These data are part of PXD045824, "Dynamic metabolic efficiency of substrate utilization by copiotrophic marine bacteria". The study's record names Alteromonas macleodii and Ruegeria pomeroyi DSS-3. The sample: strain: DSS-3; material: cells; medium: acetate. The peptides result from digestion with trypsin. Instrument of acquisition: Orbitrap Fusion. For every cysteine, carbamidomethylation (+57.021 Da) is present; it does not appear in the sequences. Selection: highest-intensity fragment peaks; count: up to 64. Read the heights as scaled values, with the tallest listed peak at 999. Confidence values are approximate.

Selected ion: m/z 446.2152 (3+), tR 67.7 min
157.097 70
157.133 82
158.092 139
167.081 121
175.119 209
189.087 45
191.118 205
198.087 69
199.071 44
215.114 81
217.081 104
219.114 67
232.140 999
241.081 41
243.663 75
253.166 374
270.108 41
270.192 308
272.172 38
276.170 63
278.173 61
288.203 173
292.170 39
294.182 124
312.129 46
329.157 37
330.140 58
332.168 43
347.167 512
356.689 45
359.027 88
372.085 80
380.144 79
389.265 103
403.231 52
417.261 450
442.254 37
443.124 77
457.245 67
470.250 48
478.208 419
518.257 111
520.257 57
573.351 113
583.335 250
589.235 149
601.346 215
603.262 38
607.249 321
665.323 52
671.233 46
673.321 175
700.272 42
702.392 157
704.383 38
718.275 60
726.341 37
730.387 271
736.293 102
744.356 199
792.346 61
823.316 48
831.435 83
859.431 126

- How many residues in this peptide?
  It contains 11 residues.

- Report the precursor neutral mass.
  1335.624 Da, the result of (m/z minus 1.00728) times 3.

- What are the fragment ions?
  y1 +R = 175.119, y2 +G = 232.140, y3 +D = 347.167, y4 +M = 478.208, y5 +E = 607.249, y6 +E = 736.293, b2 +IR = 270.192, b3 +F = 417.261, b5 +PS = 601.346, b6 +E = 730.387, b7 +E = 859.431, y1-NH3 = 158.092, y2-NH3 = 215.114, y3-H2O = 329.157, y3-NH3 = 330.140, y5-H2O = 589.235, y6-H2O = 718.275, b2-NH3 = 253.166, b5-H2O = 583.335, b5-H2O^2+ = 292.170, b6-H2O^2+ = 356.689, a3 = 389.265, a5 = 573.351, a6 = 702.392, a7 = 831.435, SE-CO internal = 189.087, SE-H2O internal = 199.071, SE internal = 217.081

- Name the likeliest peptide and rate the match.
  IRFPSEEMDGR
Reliability: 0.99
Alternatives: none in contention

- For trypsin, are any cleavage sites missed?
  Missed cleavages: 1; C-terminal to R2.

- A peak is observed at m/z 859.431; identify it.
  m/z 859.431 is b7: the first 7 residues (IRFPSEE), charge 1+.